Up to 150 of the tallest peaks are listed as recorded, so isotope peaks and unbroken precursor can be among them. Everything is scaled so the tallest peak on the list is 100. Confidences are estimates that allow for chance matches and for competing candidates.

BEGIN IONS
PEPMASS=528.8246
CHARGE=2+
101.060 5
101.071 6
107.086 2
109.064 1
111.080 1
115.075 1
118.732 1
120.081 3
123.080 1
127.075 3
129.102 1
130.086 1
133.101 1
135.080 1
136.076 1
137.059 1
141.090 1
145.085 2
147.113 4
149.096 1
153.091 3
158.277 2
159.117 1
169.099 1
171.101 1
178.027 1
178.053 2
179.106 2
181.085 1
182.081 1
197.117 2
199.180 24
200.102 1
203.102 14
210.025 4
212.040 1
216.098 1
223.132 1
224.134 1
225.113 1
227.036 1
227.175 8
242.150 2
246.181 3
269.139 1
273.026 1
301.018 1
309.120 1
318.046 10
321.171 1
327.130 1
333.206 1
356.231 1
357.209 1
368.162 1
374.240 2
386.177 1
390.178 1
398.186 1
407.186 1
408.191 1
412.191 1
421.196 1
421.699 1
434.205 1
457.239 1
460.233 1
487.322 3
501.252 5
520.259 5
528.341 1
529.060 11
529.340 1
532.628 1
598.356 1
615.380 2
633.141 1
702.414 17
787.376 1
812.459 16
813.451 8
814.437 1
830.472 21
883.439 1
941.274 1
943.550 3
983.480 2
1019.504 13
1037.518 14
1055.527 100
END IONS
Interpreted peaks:
* 101.071 = imm(Q)
* 129.102 = y1-18
* 130.086 = y1-17
* 147.113 = y1
* 199.180 = a2
* 227.175 = b2
* 246.181 = y2
* 356.231 = y3-18
* 357.209 = y3-17
* 374.240 = y3
* 457.239 = int. LQSQ
* 487.322 = y4
* 598.356 = y5-17
* 615.380 = y5
* 702.414 = y6
* 812.459 = y7-18
* 813.451 = y7-17
* 830.472 = y7
* 943.550 = y8
First choice: LLQSQLQVK 99%
Formula: C47H85N13O14; Monoisotopic mass: 1055.6339 Da; Precursor mass error: +0.7 ppm; Intensity explained: 34%; Precursor neutral mass: 1055.635 Da; Residues whose order the peaks leave open: none

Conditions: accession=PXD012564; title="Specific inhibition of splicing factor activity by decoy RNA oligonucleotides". Species: Homo sapiens. Experimental condition: strain: HEK293; material: nuclear extract; extract: biotinylated RNA oligonucleotide pull-down. Peptides were produced with trypsin as the protease. Measured on Q Exactive. Charge deconvolution was applied to those fragments whose charge was readable.